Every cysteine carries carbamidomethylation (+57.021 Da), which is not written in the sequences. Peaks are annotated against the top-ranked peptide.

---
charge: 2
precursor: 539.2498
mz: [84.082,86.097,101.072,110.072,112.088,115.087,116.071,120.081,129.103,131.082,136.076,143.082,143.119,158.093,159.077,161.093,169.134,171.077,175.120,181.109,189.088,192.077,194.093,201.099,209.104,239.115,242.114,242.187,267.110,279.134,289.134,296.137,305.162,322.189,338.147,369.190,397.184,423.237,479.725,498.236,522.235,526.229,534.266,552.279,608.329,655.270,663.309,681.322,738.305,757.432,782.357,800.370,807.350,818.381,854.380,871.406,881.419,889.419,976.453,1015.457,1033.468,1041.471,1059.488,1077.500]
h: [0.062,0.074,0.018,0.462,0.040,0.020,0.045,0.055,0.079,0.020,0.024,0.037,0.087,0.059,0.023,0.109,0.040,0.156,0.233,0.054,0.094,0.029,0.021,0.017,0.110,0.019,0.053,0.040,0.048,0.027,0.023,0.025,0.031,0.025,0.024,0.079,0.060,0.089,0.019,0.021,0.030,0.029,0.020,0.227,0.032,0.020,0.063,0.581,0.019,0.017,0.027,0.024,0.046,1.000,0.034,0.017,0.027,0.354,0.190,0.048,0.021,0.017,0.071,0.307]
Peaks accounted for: y1 = 175.120 | y2 = 322.189 | y3 = 423.237 | y4 = 552.279 | y5 = 681.322 | y6 = 818.381 | y7 = 889.419 | y8 = 976.453 | b2 = 189.088 | b4 = 397.184 | b5 = 526.229 | b6 = 655.270 | y1-NH3 = 158.093 | y2-NH3 = 305.162 | y4-H2O = 534.266 | y5-H2O = 663.309 | y6-H2O = 800.370 | y7-H2O = 871.406 | y8-H2O++ = 479.725 | b2-H2O = 171.077 | b3-H2O = 242.114 | b7-H2O = 738.305 | a2 = 161.093 | a4 = 369.190 | a5 = 498.236 | precursor = 1077.500 | internal SA-CO = 131.082 | internal SA = 159.077 | internal AH-CO = 181.109 | internal AH = 209.104 | internal HE-CO = 239.115 | internal HE = 267.110 | internal SAH = 296.137 | internal AHE = 338.147 | immonium H = 110.072 | immonium R-NH3 = 112.088 | immonium F = 120.081
Plausible peptides:
#1 TSAHEETFR | 0.99
Molecular formula: C45H68N14O17
Mass error: -3.4 ppm
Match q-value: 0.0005
From protein: Uncharacterized protein (SRIMR7_13465, A0ABY3Z3V8)
Position in protein: 88-96
Protein's organism: Streptomyces rimosus
Cleavage: one end was not made by the enzyme

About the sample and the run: The material is from Streptomyces rimosus subsp. rimosus. For digestion, trypsin was used. The mass spectrometer used for acquisition was Q Exactive HF. Peaks come from MaxQuant's processed lists, in which most multiply charged fragments are given as 1+.